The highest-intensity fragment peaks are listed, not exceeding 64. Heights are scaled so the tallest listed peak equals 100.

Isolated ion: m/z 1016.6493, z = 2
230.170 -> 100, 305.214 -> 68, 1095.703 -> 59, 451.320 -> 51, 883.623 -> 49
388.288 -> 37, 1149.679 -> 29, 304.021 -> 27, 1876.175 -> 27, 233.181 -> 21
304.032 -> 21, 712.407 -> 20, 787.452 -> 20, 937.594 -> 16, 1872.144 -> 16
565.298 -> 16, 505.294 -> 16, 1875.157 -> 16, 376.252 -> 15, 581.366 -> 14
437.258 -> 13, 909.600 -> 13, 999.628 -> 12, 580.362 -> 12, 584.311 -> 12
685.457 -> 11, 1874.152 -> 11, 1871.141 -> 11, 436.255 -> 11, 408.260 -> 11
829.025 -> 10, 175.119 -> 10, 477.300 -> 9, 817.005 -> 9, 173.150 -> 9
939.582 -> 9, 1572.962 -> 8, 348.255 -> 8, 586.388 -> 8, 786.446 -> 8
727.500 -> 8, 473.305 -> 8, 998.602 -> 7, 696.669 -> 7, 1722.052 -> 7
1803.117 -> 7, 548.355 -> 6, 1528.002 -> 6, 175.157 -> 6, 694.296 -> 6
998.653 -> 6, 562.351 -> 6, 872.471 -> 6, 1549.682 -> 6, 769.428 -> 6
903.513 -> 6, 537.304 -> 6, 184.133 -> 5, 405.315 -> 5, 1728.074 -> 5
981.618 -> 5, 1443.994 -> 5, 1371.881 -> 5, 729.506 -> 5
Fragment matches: 451.320: y1; 883.623: y2; 998.653: y3; 1095.703: y4; 548.355: y4(2+); 1528.002: y5; 829.025: y6(2+); 376.252: b1; 505.294: b2; 937.594: b3; 1149.679: b5; 981.618: y3-NH3; 348.255: a1; 477.300: a2; 909.600: a3; 305.214: intact tag
Sequence: (tmtpro)-AEK(tmtpro)PDK(tmtpro)K(tmtpro)
Certainty: 99%
PTMs: a TMTpro tag on the N-terminus, a TMTpro tag on K3, a TMTpro tag on K6 and a TMTpro tag on K7 | Calculated monoisotopic mass: 2031.2835 Da | Precursor mass error: +0.3 ppm | Share of listed intensity explained: 37% | Cleavages seen: 6 of 6 | Residues the ladder does not order: none

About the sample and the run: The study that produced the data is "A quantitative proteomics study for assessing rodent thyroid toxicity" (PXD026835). Sample origin: Rattus norvegicus. Tissue lysed in RIPA buffer with inhibitors; SP3 digestion with trypsin; TMTpro 16-plex labelling; two fractions; nano-LC (UltiMate 3000, NanoMate ESI) on Q Exactive HF, top-15 data-dependent acquisition. Sample conditions: strain: Wistar (RjHan:WI), male; material: liver; fraction: 1. The sample was digested using trypsin. The measurements used Q Exactive HF as the mass spectrometer and HCD for fragmentation.